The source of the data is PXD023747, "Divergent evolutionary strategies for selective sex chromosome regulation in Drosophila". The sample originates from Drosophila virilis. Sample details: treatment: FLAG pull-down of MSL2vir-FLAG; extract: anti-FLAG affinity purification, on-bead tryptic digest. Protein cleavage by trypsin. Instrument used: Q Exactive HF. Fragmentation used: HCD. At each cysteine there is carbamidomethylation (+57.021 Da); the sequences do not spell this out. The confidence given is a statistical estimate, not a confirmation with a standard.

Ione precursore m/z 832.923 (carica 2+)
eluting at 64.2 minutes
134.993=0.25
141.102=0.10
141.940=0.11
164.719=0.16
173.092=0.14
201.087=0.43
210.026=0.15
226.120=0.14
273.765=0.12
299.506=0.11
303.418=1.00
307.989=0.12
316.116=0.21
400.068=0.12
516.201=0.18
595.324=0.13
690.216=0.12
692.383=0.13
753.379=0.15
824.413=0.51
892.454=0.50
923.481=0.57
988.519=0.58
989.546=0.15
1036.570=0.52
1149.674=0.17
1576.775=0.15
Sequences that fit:
- AEAEDILVASAADYVK	very likely, 90%
PTMs: none
Elemental formula: C73H117N17O27
Matched intensity: 41%
Backbone bonds with an ion: 6 of 15
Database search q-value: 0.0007
Protein: Exosome complex exonuclease RRP44 (Dvir\GJ23805, B4LXN5)
Protein's organism: Drosophila virilis
Observed mass: 1663.831 Da
Identified fragments:
923.481 y9+
1036.570 y10+
824.413 y8+
201.087 b2+
316.116 internal AED
516.201 b5+
753.379 y7+
1576.775 y15-NH3+
173.092 a2+